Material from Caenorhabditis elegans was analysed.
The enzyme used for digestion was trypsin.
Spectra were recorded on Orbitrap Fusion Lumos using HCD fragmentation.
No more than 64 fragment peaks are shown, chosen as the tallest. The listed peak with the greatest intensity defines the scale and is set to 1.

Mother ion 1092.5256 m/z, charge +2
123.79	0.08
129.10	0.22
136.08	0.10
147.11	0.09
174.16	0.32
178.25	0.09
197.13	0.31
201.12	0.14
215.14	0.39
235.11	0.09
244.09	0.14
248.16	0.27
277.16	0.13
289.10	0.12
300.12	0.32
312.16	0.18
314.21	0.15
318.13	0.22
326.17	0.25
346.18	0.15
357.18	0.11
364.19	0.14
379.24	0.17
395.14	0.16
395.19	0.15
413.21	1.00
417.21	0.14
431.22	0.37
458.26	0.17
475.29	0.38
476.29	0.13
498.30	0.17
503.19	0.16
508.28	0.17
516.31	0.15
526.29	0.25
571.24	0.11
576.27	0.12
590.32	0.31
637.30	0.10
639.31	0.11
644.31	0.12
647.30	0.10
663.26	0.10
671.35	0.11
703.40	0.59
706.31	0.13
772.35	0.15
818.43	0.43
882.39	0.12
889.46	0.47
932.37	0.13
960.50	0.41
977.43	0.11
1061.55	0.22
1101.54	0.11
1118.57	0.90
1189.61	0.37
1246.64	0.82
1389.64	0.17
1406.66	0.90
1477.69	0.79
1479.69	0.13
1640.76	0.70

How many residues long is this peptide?
Its length is 21 residues.

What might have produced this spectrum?
LTESIYAC(+57.02)GAGTAADLDQVTK 99%

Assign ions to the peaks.
129.10 = y1-H2O | 136.08 = imm(Y) | 147.11 = y1 | 197.13 = b2-H2O | 201.12 = internal SI | 215.14 = b2 | 235.11 = internal YA | 244.09 = internal DQ | 248.16 = y2 | 277.16 = internal IY | 289.10 = internal AC(+57.02)G | 300.12 = internal TES-H2O | 318.13 = internal TES | 326.17 = b3-H2O | 346.18 = internal SIY-H2O | 357.18 = internal LDQ | 364.19 = internal SIY | 395.14 = internal YAC(+57.02) | 413.21 = b4-H2O | 431.22 = b4 | 458.26 = y4-NH3 | 475.29 = y4 | 526.29 = b5-H2O | 590.32 = y5 | 703.40 = y6 | 818.43 = y7 | 889.46 = y8 | 960.50 = y9 | 1061.55 = y10 | 1101.54 = y11-NH3 | 1118.57 = y11 | 1189.61 = y12 | 1246.64 = y13 | 1389.64 = y14-NH3 | 1406.66 = y14 | 1477.69 = y15 | 1640.76 = y16